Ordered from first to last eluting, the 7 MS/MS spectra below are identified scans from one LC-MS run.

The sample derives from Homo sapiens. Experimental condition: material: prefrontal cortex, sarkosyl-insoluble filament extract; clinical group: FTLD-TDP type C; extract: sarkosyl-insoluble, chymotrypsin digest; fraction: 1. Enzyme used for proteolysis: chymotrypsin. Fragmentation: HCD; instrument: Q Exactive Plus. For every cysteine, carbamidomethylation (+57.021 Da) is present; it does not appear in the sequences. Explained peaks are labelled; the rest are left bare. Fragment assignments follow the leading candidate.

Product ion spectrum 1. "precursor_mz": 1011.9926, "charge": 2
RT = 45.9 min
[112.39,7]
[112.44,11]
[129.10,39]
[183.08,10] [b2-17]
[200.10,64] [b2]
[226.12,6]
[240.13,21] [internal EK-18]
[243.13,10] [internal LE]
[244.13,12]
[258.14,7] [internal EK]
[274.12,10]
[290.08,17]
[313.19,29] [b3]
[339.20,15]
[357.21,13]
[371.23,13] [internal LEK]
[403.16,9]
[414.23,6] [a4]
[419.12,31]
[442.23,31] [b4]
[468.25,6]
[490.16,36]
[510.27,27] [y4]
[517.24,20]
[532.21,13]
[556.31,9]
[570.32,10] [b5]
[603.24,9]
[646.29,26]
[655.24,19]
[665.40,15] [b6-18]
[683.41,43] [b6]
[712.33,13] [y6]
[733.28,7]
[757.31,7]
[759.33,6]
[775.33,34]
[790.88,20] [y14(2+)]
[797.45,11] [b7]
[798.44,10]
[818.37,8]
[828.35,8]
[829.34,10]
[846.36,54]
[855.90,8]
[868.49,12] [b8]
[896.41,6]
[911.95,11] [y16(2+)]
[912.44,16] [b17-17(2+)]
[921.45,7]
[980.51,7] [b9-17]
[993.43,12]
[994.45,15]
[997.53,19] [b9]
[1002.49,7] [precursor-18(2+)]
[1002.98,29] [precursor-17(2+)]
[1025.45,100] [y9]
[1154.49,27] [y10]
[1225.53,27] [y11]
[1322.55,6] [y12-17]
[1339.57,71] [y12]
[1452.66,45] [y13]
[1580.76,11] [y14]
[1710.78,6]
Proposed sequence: AQLEKINAEPSESDTARY as its M+1 isotope, 0.99
Protein match: Cytosolic carboxypeptidase 1 (AGTPBP1, Q9UPW5)
Position in protein: 23-40
Precursor neutral mass: 2021.971 Da (M+1 peak)

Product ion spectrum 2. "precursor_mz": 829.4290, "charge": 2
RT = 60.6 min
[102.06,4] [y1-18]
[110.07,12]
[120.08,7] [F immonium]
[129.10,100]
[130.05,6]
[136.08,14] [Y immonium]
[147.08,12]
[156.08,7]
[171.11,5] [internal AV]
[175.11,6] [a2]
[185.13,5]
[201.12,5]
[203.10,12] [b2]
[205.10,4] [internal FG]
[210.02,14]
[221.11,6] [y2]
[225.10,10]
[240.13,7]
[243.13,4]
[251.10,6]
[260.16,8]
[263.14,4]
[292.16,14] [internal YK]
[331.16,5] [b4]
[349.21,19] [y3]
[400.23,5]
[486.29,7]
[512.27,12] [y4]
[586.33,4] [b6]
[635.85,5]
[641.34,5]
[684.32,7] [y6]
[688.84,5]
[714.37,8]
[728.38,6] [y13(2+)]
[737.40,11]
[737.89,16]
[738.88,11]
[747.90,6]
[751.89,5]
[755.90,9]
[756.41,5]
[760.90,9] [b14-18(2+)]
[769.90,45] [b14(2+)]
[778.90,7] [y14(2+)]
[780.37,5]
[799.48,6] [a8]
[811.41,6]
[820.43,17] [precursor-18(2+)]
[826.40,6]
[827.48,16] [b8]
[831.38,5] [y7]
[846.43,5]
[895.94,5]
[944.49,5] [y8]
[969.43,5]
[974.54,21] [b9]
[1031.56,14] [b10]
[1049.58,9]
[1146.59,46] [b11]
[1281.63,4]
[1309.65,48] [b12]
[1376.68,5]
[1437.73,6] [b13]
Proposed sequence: TTGAVRQIFGDYKTT, 0.99
Mass error: -2.2 ppm
Protein match: Myelin proteolipid protein (PLP1, P60201)
Position in protein: 93-107
Precursor neutral mass: 1656.843 Da
Termini: one end was not made by the enzyme

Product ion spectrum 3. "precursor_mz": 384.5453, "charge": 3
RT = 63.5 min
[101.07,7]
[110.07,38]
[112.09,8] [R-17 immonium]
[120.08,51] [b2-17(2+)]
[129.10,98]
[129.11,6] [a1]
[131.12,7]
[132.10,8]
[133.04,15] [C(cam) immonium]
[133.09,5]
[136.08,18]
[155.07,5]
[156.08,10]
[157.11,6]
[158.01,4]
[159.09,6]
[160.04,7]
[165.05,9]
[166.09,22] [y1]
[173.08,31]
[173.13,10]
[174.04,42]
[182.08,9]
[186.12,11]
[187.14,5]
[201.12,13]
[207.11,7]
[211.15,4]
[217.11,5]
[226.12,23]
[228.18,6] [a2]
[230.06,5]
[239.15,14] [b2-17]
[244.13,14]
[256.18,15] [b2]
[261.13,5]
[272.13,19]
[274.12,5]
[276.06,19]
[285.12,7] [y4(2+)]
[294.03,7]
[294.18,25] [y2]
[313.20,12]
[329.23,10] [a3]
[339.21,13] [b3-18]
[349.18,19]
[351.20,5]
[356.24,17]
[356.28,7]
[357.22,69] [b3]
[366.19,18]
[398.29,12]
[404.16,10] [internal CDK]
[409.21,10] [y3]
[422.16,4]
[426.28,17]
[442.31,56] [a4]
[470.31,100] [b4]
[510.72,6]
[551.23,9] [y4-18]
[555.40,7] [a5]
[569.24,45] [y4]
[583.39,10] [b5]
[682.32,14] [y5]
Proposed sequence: RVTILCDKF, 0.99
Mass error: -2.4 ppm
Precursor neutral mass: 1150.614 Da
Termini: one end was not made by the enzyme

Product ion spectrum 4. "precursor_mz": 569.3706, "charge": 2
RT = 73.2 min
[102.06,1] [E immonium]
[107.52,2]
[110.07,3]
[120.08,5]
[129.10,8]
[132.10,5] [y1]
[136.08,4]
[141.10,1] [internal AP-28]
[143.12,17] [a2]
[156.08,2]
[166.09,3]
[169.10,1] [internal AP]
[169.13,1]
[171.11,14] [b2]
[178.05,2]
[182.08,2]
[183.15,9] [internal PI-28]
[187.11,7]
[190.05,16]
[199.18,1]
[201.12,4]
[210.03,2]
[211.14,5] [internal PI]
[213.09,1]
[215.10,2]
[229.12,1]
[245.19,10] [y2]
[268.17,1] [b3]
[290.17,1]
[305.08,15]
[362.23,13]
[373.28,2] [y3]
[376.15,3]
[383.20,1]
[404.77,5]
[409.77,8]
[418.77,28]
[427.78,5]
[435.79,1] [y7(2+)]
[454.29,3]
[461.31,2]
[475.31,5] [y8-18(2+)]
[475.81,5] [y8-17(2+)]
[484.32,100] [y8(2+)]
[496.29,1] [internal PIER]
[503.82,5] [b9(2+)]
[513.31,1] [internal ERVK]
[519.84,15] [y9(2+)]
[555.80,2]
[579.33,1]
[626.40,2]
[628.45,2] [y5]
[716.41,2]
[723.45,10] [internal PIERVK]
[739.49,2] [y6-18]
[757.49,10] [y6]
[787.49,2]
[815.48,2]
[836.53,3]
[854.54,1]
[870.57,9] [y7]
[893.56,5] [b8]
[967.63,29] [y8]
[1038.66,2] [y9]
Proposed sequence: VAPIERVKLL, 0.99
Mass error: -1.3 ppm
Precursor neutral mass: 1136.727 Da
Termini: one end was not made by the enzyme

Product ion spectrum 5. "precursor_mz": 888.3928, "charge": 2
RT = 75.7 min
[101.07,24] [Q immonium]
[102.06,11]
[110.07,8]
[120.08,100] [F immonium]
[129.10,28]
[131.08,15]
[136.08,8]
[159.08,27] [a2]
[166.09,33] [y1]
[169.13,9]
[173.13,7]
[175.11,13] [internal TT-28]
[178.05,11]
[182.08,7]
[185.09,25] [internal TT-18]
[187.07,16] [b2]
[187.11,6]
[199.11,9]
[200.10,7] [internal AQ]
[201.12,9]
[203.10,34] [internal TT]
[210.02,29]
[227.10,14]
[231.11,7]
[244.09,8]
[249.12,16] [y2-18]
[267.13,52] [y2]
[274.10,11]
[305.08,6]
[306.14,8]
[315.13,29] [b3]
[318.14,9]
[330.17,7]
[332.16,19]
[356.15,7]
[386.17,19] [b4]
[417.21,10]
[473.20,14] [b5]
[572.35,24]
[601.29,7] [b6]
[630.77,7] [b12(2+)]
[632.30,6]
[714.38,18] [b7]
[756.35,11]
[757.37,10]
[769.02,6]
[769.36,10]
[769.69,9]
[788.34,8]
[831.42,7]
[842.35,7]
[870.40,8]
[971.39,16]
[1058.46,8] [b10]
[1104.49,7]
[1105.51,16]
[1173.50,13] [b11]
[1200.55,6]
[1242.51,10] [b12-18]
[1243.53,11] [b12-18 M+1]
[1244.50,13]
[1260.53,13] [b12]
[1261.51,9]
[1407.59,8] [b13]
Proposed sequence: DAQASKINDDDSFTTF as its M+1 isotope, 0.99
Protein match: Tubulin alpha-8 chain (TUBA8, Q9NY65)
Position in protein: 37-52
Precursor neutral mass: 1774.771 Da (M+1 peak)

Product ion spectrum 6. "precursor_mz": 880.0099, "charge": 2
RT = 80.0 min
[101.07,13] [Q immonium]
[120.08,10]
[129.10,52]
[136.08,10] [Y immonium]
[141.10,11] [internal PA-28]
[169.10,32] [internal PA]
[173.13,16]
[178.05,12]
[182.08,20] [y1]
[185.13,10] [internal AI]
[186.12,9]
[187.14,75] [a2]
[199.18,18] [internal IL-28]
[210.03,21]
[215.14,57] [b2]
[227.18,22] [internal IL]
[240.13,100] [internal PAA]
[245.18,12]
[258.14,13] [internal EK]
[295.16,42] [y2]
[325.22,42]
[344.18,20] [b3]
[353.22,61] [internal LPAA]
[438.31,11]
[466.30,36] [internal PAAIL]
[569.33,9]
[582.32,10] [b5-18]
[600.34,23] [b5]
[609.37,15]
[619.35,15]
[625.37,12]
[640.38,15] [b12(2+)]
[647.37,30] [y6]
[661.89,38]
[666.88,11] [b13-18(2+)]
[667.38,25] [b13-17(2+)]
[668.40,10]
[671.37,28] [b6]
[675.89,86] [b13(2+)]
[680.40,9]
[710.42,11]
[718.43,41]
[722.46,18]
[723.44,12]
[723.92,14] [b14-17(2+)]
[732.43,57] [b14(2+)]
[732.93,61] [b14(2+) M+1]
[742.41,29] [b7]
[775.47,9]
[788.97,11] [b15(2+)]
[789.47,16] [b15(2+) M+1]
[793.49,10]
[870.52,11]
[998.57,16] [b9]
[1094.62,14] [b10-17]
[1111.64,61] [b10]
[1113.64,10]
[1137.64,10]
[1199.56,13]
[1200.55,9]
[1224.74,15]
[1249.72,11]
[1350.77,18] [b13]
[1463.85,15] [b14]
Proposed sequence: TLEKQAAKQLPAAILY as its M+1 isotope, 0.99
Protein match: Protein piccolo (PCLO, Q9Y6V0)
Position in protein: 4170-4185
Precursor neutral mass: 1758.005 Da (M+1 peak)

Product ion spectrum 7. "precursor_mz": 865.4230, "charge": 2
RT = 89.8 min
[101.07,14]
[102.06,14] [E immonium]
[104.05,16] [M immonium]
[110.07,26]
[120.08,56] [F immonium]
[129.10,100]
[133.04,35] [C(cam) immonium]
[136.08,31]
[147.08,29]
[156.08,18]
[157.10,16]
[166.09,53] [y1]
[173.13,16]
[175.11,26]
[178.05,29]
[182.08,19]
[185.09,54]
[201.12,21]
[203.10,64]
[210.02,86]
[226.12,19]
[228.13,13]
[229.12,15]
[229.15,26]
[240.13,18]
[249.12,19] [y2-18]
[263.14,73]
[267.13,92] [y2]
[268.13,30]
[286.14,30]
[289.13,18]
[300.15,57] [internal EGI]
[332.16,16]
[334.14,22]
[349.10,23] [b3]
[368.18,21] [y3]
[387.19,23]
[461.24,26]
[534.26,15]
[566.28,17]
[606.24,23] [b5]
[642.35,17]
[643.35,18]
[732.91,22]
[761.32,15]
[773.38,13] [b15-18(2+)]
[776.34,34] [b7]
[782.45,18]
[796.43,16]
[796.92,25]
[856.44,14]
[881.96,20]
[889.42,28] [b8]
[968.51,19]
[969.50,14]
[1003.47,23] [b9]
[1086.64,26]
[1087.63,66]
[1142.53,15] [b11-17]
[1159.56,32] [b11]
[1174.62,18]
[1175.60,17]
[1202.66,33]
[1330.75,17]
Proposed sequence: GMCKEGILNGVTTTTF as its M+1 isotope, 0.99
Protein match: Protein kinase C epsilon type (PRKCE, Q02156)
Position in protein: 552-567
Precursor neutral mass: 1728.831 Da (M+1 peak)